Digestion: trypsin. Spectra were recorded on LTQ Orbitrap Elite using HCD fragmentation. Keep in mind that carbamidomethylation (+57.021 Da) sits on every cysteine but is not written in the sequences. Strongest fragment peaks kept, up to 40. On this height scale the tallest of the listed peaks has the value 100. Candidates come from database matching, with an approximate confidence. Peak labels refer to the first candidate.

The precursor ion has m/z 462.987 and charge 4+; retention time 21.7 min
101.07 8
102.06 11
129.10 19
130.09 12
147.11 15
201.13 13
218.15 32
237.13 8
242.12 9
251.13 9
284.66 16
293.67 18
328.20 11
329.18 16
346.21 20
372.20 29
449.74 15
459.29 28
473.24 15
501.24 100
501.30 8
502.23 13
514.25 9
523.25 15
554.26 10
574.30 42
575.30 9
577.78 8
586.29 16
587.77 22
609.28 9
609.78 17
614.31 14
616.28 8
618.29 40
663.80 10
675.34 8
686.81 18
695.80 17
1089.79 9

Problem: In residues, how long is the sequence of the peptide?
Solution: 16 residues in total.

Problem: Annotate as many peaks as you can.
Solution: 147.11 y1+ +K | 218.15 y2+ +A | 346.21 y3+ +Q | 459.29 y4+ +L | 574.30 y5+ +D | 675.34 y6+ +T | 554.26 y9++ +RM(ox)E | 618.29 y10++ +Q | 372.20 b4+ | 501.24 b5+ +E | 251.13 b5++ | 614.31 b6+ +L | 449.74 b8++ +QR | 523.25 b9++ +M(ox) | 587.77 b10++ +E | 695.80 b12++ +TD | 129.10 y1-H2O+ | 130.09 y1-NH3+ | 201.13 y2-NH3+ | 329.18 y3-NH3+ | 586.29 y10-CH4SO++ | 609.28 y10-H2O++ | 609.78 y10-NH3++ | 242.12 b5-H2O++ | 514.25 b9-H2O++ | 686.81 b12-H2O++ | 473.24 a5+ | 101.07 imm(Q) | 102.06 imm(E) | 575.30 y5+ 13C

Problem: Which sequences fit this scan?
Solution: {"GRASELQRM(ox)ETDLQAK": "99%"}

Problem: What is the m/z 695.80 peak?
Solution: What appears at m/z 695.80 is b12++, namely the first 12 residues (GRASELQRMETD), charge 2+.

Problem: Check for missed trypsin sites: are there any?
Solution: 2, on the C-terminal side of R2 and R8.